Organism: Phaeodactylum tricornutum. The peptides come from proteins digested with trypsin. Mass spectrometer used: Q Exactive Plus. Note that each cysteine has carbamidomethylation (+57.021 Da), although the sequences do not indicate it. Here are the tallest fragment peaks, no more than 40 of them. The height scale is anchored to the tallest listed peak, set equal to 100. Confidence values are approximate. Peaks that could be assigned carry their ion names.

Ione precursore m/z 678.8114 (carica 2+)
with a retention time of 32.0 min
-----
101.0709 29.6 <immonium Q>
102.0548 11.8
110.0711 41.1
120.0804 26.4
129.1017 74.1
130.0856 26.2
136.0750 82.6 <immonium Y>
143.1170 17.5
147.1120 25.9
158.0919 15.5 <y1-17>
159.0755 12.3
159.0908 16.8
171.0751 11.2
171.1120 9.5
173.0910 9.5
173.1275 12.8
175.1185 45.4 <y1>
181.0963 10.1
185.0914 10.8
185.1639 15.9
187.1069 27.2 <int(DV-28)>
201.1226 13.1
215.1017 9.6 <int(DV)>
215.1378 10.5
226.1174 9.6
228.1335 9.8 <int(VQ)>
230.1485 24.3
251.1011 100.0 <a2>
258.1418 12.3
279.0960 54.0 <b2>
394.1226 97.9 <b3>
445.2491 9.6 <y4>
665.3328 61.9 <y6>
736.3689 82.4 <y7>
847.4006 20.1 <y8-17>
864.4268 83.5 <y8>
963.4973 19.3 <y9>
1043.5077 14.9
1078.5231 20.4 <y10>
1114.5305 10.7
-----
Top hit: DYDVQAGYQAAR - 0.99
Modifications: none | Formula: C58H85N17O21 | Theoretical neutral mass: 1355.6106 Da | Error: -1.7 ppm | Intensity explained: 64% | Cleavages seen: 7 of 11 | From protein: Endoribonuclease L-PSP/chorismate mutase-like domain-containing protein (PTTT1_LOCUS18517, A0A8J9T444) | Protein positions: 84-95 | Organism: Phaeodactylum tricornutum | Precursor neutral mass: 1355.608 Da | Stretches of unproven order: D1-Y2, G7-Y8, Q9-A11